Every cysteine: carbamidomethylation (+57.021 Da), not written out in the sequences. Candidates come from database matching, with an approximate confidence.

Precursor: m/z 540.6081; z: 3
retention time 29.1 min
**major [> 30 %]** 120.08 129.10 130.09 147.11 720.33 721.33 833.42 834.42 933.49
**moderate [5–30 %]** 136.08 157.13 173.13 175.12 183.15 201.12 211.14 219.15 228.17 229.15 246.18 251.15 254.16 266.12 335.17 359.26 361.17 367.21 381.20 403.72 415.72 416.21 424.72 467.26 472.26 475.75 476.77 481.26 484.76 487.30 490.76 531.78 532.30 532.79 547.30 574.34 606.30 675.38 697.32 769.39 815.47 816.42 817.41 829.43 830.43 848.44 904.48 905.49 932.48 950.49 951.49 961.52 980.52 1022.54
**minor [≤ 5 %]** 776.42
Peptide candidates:
- PRPWCFTTSPSKR, probability 0.85
Elemental formula: C72H110N22O19S | Precursor mass error: -0.8 ppm | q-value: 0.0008 | Protein match: Plasminogen (plg, A0A8C4EPU0)
Identified fragments:
ion	m/z
F immonium	120.08
y_1	175.12
b_2	254.16
y_4	487.30
y_5	574.34
y_6	675.38
b_5	697.32
y_7	776.42
y_8-18	905.49

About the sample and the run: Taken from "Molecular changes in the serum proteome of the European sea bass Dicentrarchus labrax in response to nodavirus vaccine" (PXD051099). Organism: Dicentrarchus labrax. Sample details: material: blood serum. Protease used: trypsin. Mass spectrometer used: Orbitrap Exploris 480.